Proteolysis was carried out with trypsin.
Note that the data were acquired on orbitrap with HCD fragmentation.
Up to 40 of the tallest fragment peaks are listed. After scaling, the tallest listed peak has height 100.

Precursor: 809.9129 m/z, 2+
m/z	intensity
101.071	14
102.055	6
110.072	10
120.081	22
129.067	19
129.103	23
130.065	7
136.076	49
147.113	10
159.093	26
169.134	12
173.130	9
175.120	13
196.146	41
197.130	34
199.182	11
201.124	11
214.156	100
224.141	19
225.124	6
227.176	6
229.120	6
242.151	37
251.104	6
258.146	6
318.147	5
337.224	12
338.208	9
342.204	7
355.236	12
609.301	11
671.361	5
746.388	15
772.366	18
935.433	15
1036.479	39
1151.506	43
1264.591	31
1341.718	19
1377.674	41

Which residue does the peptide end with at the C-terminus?
Residue: valine (V).

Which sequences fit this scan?
QILLDTYYGRDYV
Estimated confidence: 99%

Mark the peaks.
* 101.071 = a1
* 136.076 = imm Y
* 199.182 = IL-CO internal
* 201.124 = LD-CO internal
* 214.156 = a2
* 224.141 = b2-H2O
* 225.124 = b2-NH3
* 227.176 = IL internal
* 229.120 = LD internal
* 242.151 = b2
* 337.224 = b3-H2O
* 338.208 = b3-NH3
* 342.204 = LLD internal
* 355.236 = b3
* 609.301 = y5
* 772.366 = y6
* 935.433 = y7
* 1036.479 = y8
* 1151.506 = y9
* 1264.591 = y10
* 1377.674 = y11

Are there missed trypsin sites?
Total missed: 1 (after R10).